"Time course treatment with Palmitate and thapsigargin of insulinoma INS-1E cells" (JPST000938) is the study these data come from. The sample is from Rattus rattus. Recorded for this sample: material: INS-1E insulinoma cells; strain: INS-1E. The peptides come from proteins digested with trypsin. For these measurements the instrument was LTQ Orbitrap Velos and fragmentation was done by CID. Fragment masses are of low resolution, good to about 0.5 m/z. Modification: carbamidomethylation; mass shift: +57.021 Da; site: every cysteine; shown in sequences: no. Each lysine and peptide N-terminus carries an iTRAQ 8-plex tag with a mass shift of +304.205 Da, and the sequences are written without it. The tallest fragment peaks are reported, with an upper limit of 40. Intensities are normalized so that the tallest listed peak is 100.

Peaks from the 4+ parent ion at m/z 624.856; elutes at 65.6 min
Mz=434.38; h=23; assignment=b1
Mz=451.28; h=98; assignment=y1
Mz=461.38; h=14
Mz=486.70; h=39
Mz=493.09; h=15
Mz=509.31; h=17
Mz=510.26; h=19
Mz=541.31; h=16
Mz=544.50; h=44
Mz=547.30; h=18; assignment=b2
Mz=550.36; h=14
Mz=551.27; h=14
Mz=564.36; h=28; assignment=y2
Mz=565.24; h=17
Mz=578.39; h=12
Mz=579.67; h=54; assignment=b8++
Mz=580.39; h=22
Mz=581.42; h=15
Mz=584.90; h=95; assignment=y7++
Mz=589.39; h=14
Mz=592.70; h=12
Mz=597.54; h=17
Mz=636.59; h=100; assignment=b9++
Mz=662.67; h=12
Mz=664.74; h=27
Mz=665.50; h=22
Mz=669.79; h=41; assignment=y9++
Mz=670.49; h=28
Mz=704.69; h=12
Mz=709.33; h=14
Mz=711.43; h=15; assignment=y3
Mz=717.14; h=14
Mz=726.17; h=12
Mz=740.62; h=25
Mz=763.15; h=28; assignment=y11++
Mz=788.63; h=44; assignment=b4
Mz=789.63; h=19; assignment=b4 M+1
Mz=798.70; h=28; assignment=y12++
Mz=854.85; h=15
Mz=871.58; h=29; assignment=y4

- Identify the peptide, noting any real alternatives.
  ELLQLADALGPSICM(ox)LK
Certainty: 0.99
Could also be: none close